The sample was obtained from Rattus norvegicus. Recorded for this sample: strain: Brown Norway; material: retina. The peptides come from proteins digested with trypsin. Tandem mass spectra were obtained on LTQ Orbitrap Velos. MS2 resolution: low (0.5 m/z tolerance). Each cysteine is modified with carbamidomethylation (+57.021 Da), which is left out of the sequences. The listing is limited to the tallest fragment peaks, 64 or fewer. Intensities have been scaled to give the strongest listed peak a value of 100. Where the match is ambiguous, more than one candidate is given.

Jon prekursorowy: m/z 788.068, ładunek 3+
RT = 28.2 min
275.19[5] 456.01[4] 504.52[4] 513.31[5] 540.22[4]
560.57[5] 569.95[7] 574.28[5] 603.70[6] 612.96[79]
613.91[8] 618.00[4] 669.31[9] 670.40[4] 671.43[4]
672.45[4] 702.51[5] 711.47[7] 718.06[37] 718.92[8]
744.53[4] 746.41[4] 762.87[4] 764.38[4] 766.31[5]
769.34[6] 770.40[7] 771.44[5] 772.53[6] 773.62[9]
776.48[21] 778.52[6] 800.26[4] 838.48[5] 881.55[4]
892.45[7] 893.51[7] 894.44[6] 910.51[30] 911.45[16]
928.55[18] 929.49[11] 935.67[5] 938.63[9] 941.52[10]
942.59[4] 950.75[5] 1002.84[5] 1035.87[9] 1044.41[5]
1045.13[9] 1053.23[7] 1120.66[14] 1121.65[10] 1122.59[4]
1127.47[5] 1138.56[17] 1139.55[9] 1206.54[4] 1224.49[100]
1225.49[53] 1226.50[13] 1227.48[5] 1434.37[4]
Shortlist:
- EQTKAELQPLPGETEHVAEAGK, 0.99
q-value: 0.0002; Precursor neutral mass: 2361.182 Da
Annotation: 1224.49 = y12; 612.96 = y12(2+); 1225.49 = y12 13C; 718.06 = y14(2+); 910.51 = b8-H2O; 928.55 = b8; 1138.56 = b10; 911.45 = b8-H2O 13C; 1120.66 = b10-H2O; 929.49 = b8 13C; 941.52 = y9; 938.63 = y18(2+); 1139.55 = b10 13C; 669.31 = y13(2+) or b6-H2O; 1053.23 = y20(2+); 569.95 = b10(2+); 574.28 = y6; 1127.47 = y11; 1002.84 = y19(2+); 513.31 = b9(2+); 275.19 = y3; 838.48 = y16(2+); 942.59 = y9 13C; 800.26 = b7